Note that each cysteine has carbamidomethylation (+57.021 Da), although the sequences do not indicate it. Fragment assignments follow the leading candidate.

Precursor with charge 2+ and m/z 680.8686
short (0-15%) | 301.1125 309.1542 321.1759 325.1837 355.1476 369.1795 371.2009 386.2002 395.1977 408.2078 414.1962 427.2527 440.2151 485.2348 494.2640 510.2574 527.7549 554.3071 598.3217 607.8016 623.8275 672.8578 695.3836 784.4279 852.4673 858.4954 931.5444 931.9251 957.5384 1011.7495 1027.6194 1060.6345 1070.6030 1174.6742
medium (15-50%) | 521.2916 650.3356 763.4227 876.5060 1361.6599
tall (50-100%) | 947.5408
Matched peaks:
947.5408 y9
876.5060 y8
763.4227 y7
650.3356 y6
521.2916 y5
485.2348 b5
301.1125 b3
1060.6345 y10
598.3217 b6
414.1962 b4
408.2078 y4
386.2002 a4
427.2527 ALLE internal
1174.6742 y11
321.1759 y3
858.4954 y8-H2O
Candidates:
  DANIALLELSSSK, confident, 99%
PTMs: none
Formula: C58H101N15O22
Calculated monoisotopic mass: 1359.7246 Da
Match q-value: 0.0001

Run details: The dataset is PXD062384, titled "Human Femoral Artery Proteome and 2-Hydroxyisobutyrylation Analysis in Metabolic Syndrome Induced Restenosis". Material from Homo sapiens was analysed. The digesting enzyme was trypsin. MS/MS acquired on timsTOF Pro. The peak lists were processed by MaxQuant, which moves fragments of known charge to their 1+ m/z.